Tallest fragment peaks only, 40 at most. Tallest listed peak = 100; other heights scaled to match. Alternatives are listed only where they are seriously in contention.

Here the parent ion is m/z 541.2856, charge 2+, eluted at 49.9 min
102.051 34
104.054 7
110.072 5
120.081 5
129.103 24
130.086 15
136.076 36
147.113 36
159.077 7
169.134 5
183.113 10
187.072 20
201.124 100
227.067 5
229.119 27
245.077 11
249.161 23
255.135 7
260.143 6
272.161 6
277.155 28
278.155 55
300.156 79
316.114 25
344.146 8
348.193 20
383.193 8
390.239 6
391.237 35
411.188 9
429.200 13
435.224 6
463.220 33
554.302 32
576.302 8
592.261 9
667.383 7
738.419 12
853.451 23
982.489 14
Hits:
  VEDALYLMK, 99%
Formula: C49H80N10O15S; Calculated monoisotopic mass: 1080.5525 Da; Precursor mass error: +3.8 ppm; Matched intensity: 86%; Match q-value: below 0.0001; Protein match: NAD(P)-dependent alcohol dehydrogenase (adh, A0A0B7H1Q9)
Matched peaks:
102.051 34 ?
104.054 7 imm M
110.072 5 ?
120.081 5 ?
129.103 24 y1-H2O
130.086 15 y1-NH3
136.076 36 imm Y
147.113 36 y1
159.077 7 int. DA-CO
169.134 5 ?
183.113 10 ?
187.072 20 int. DA
201.124 100 a2
227.067 5 int. ED-H2O
229.119 27 b2
245.077 11 int. ED
249.161 23 int. LY-CO
255.135 7 ?
260.143 6 y2-H2O
272.161 6 ?
277.155 28 int. LY
278.155 55 y2
300.156 79 int. DAL
316.114 25 int. EDA
344.146 8 b3
348.193 20 int. ALY
383.193 8 ?
390.239 6 int. LYL
391.237 35 y3
411.188 9 ?
429.200 13 int. EDAL
435.224 6 ?
463.220 33 int. DALY
554.302 32 y4
576.302 8 ?
592.261 9 ?
667.383 7 y5
738.419 12 y6
853.451 23 y7
982.489 14 y8

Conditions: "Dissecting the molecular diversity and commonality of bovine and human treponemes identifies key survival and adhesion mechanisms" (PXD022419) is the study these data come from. Recorded for this sample: material: cell pellet. Digestion of the proteins employed trypsin. The mass spectrometer was Q Exactive.